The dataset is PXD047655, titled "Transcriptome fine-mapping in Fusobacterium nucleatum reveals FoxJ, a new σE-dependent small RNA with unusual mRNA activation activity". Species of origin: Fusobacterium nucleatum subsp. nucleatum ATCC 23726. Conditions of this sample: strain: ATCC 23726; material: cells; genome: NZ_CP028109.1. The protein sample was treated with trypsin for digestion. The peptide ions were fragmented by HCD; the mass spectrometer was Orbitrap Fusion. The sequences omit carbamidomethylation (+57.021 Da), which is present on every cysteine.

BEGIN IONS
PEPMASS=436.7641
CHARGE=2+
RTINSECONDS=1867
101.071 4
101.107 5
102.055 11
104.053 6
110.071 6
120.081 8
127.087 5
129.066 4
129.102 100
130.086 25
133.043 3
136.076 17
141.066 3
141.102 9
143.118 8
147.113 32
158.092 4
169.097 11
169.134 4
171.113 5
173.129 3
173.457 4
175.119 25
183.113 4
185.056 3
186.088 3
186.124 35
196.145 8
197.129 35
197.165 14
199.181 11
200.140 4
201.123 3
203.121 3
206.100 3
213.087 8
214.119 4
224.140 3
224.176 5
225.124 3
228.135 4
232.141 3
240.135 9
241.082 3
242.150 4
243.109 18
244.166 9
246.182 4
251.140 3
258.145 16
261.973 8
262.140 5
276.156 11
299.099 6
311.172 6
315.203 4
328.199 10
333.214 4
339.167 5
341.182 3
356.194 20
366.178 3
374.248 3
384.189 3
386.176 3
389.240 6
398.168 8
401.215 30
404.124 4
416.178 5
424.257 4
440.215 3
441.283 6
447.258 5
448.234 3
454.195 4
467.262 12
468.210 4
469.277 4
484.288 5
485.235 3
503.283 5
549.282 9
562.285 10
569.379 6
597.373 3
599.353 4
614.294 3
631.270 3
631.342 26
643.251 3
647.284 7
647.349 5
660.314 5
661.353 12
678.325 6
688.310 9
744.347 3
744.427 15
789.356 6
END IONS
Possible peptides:
1. KLGANIEK, probability 99%
PTMs: none
Mass error: +1.1 ppm
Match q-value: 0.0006
Taxon: Fusobacterium nucleatum
Residues the ladder does not order: G3-A4
Annotation: 147.11 (y1), 276.16 (y2), 389.24 (y3), 503.28 (y4), 631.34 (y6), 744.43 (y7), 484.29 (b5), 597.37 (b6), 129.10 (y1-18), 130.09 (y1-17), 258.15 (y2-18), 224.18 (b2-18), 467.26 (b5-17), 101.11 (a1), 569.38 (a6), 102.06 (E immonium)